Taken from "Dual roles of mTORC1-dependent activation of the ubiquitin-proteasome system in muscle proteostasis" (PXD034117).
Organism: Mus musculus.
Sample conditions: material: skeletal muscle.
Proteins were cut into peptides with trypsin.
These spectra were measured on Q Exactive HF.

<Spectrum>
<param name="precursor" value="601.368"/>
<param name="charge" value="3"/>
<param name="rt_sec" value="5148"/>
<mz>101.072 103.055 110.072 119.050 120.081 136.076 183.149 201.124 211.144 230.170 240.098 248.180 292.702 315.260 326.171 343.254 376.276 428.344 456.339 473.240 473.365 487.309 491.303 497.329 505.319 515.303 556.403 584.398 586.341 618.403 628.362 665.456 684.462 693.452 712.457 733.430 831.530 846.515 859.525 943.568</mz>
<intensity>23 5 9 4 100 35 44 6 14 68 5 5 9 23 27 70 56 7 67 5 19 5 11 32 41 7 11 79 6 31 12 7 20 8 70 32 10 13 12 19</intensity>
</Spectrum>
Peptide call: [TMT6plex]-LLQQFPLDLEK[TMT6plex] (99%)
Mods: a TMT 6/10/11-plex tag on the N-terminus and a TMT 6/10/11-plex tag on K11; Chemical formula: C79[13C]8H142N16[15N]2O22; Explained intensity: 83%; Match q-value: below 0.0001; Protein: Dystrophin (Dmd, P11531); Precursor neutral mass: 1801.082 Da
Peak labels: 376.276 -> y1, 505.319 -> y2, 618.403 -> y3, 733.430 -> y4, 846.515 -> y5, 943.568 -> y6, 343.254 -> b1, 456.339 -> b2, 584.398 -> b3, 712.457 -> b4, 859.525 -> b5, 487.309 -> y2-H2O, 315.260 -> a1, 428.344 -> a2, 556.403 -> a3, 684.462 -> a4, 831.530 -> a5, 183.149 -> int PL-CO, 211.144 -> int PL, 326.171 -> int PLD, 473.240 -> int FPLD, 101.072 -> imm(Q), 120.081 -> imm(F), 230.170 -> cleaved tag